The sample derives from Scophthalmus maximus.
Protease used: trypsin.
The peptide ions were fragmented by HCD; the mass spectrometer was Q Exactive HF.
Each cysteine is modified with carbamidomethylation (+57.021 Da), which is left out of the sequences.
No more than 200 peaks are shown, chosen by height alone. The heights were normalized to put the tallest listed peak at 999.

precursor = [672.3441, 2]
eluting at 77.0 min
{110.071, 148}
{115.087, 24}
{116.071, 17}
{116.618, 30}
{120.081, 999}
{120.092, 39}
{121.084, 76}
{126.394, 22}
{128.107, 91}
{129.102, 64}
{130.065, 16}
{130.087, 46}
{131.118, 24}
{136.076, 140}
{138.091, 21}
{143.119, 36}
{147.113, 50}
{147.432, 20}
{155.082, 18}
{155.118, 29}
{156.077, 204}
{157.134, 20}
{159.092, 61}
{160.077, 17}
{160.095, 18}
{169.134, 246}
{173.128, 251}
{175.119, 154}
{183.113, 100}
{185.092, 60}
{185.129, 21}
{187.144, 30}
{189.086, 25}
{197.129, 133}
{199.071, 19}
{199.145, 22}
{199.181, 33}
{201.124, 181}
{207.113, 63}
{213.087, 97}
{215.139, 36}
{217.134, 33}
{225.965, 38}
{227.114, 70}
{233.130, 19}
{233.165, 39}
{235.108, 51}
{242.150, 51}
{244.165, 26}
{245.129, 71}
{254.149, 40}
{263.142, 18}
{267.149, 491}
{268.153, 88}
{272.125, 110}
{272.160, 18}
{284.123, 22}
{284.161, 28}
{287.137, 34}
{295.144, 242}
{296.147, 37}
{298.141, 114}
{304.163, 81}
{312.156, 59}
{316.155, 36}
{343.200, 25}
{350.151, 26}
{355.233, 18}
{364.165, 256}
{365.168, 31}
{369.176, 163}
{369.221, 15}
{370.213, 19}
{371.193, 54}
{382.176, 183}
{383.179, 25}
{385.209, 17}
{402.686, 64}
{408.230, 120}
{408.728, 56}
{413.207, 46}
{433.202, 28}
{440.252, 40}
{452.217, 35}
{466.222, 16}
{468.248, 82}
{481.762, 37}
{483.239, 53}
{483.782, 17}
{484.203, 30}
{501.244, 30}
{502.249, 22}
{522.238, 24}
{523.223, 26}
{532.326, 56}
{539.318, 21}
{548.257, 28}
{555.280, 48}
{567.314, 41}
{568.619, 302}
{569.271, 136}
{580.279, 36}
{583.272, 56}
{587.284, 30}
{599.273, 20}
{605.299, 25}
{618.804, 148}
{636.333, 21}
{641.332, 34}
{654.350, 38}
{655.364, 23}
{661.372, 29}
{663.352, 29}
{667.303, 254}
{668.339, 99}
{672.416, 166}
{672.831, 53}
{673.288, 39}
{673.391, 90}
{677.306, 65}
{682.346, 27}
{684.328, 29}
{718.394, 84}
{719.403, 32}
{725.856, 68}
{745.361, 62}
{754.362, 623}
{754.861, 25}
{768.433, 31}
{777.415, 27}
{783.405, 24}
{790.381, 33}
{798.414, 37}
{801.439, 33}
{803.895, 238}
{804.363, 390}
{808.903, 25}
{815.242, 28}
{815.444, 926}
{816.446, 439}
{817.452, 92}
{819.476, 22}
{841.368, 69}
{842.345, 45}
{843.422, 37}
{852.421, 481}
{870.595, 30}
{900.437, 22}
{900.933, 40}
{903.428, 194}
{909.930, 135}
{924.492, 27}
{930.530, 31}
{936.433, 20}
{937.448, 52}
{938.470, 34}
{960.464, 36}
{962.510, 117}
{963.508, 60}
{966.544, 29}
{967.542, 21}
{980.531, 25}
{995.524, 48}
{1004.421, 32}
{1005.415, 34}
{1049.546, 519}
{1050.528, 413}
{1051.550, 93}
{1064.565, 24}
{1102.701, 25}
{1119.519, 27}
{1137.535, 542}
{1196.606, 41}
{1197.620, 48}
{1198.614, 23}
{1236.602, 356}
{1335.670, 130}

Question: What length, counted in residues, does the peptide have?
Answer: Residue count: 11.

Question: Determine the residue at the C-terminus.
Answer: Arginine (R).

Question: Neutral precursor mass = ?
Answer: 1342.674 Da = 2 × (m/z − 1.00728).

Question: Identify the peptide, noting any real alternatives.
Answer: FFSFPGELLMR
Posterior probability: 0.99
Could also be: nothing close

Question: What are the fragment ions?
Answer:
- 175.12: y(1) +R
- 532.33: y(4) +LLM
- 661.37: y(5) +E
- 718.39: y(6) +G
- 815.44: y(7) +P
- 408.23: y(7)^2
- 962.51: y(8) +F
- 481.76: y(8)^2
- 1049.55: y(9) +S
- 1196.61: y(10) +F
- 295.14: b(2) +FF
- 382.18: b(3) +S
- 798.41: y(7)-NH3
- 364.17: b(3)-H2O
- 267.15: a(2)
- 284.12: int(PGE)
- 641.33: int(PGELLM)
- 120.08: imm F
- 121.08: imm F 13C
- 268.15: a(2) 13C
- 296.15: b(2) 13C
- 365.17: b(3)-H2O 13C
- 383.18: b(3) 13C
- 408.73: y(7)^2 13C
- 719.40: y(6) 13C
- 816.45: y(7) 13C
- 817.45: y(7) 13C2
- 963.51: y(8) 13C
- 1197.62: y(10) 13C
- 1198.61: y(10) 13C2

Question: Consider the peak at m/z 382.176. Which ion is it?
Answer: What appears at m/z 382.176 is b(3), namely the first 3 residues (FFS), charge 1+.

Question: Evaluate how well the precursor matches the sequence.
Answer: Calculated m/z 672.3445 implies an error of -0.5 ppm.